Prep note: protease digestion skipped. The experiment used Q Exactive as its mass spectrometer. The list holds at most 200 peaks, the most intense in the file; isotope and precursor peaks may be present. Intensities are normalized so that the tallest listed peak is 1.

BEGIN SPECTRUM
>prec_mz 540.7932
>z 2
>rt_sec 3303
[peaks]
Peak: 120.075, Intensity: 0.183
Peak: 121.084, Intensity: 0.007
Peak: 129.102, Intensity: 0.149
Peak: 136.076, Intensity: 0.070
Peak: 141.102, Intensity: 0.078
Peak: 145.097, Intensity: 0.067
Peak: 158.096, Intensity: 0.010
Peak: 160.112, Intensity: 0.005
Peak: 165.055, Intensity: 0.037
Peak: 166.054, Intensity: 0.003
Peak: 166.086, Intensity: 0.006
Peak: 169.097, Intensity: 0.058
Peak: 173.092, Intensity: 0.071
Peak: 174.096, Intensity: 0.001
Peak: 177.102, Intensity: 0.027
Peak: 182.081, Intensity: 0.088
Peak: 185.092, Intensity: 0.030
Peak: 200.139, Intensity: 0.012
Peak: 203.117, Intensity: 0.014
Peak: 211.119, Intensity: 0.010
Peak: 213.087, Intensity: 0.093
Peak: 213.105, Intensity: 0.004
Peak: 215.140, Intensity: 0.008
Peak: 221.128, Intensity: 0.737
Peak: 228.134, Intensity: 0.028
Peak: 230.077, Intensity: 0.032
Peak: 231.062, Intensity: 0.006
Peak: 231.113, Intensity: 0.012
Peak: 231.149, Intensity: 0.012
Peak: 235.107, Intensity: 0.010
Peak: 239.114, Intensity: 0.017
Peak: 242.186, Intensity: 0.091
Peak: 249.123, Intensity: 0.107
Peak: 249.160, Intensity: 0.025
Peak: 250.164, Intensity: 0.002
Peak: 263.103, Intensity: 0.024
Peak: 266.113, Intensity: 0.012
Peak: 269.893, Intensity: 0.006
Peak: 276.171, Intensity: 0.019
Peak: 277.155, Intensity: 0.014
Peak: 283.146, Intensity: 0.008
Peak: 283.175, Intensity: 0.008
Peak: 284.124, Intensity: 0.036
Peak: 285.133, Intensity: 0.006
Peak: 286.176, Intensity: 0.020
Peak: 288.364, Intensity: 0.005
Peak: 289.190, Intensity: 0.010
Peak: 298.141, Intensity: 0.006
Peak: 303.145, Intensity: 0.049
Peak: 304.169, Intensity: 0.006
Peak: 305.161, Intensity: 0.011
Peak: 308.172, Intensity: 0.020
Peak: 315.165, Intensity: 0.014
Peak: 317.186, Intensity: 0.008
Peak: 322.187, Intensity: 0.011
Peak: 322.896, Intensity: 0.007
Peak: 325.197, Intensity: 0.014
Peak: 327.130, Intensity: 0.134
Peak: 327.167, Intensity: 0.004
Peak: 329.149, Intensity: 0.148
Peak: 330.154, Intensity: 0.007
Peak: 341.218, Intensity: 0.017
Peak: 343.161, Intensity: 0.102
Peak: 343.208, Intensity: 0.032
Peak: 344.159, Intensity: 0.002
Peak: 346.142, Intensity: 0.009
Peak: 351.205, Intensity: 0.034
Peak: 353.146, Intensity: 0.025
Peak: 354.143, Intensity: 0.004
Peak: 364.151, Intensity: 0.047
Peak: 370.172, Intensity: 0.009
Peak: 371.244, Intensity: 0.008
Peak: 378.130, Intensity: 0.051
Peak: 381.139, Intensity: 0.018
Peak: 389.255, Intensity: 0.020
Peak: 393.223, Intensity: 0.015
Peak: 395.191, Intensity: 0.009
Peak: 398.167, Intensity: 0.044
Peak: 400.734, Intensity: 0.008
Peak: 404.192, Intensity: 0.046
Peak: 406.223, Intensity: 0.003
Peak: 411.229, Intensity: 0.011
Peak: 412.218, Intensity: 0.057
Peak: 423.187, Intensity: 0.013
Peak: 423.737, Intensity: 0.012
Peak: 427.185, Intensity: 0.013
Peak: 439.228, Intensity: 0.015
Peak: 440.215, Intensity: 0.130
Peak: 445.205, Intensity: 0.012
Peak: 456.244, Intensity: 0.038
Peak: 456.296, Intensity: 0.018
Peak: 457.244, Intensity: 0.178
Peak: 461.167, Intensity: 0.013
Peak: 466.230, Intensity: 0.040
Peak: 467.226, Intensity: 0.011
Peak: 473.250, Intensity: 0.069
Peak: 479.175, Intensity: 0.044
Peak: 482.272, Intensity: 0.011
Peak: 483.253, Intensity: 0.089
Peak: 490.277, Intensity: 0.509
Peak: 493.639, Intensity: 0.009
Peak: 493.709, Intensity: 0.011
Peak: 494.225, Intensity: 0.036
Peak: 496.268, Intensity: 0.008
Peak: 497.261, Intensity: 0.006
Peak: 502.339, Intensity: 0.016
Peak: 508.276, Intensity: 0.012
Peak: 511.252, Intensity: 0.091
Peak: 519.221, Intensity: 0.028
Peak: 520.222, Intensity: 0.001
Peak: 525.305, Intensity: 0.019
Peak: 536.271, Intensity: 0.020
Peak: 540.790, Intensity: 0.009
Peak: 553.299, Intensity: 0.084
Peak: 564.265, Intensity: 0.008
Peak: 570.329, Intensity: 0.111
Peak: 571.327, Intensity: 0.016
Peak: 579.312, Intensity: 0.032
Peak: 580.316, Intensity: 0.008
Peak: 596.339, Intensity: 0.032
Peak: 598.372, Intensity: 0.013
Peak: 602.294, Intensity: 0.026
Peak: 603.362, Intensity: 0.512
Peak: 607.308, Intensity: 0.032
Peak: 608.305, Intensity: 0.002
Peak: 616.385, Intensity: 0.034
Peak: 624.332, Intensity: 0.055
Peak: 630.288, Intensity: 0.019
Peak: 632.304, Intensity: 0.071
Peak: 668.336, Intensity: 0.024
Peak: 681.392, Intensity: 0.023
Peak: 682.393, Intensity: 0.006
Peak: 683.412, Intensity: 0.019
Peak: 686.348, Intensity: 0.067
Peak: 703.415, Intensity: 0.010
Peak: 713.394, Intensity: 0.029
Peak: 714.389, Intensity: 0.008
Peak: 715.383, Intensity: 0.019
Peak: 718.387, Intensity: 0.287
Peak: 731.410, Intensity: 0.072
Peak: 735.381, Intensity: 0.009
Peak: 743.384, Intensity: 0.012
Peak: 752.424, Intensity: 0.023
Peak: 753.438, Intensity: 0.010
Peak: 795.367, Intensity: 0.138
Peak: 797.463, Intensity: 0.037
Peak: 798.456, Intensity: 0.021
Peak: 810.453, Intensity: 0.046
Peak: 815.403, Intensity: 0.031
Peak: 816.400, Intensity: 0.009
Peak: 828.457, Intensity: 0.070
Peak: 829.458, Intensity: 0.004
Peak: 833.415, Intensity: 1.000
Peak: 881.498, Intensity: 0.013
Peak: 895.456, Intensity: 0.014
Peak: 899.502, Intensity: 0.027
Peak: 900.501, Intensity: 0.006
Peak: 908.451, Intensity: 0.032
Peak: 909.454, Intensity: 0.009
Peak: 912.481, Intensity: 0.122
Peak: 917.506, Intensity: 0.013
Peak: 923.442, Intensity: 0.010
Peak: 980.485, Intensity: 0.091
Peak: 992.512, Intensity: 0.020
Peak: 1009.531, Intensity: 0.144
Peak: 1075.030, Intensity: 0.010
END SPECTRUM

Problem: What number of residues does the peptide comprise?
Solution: Peptide length = 9 residues.

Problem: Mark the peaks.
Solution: y1 at 182.081 | y2 at 329.149 | y3 at 457.244 | y4 at 570.329 | y5 at 683.412 | y6 at 797.463 | y7 at 912.481 | y8 at 1009.531 | b2 at 169.097 | b3 at 284.124 | b4 at 398.167 | b5 at 511.252 | b6 at 624.332 | b7 at 752.424 | b8 at 899.502 | y3-NH3 at 440.215 | y4-NH3 at 553.299 | y4-NH3^2 at 277.155 | y7-NH3 at 895.456 | y8-NH3 at 992.512 | y8-H2O^2 at 496.268 | b3-H2O at 266.113 | b4-NH3 at 381.139 | b5-NH3 at 494.225 | b6-NH3 at 607.308 | b8-H2O at 881.498 | a2 at 141.102 | a4 at 370.172 | a5 at 483.253 | a6 at 596.339 | precursor^2 at 540.790 | internal PDN at 327.130 | internal NII at 341.218 | internal DNI at 343.161 | internal IKF at 389.255 | internal DNII at 456.244 | internal IIKF at 502.339 | internal PDNIIK at 681.392 | imm Y at 136.076 | y2 iso1 at 330.154 | y4 iso1 at 571.327 | internal PDNIIK iso1 at 682.393 | b8 iso1 at 900.501

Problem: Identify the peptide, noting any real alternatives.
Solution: APDNIIKFY (0.99)
Another precursor seems to contribute: TFDDLPARF (2+), giving y1 at 166.086 | b2 at 249.123 | y2 at 322.187 | b3 at 364.151 | y3 at 393.223 | b4 at 479.175 | y4 at 490.277 | y5 at 603.362 | y6 at 718.387 | y7 at 833.415 | y8 at 980.485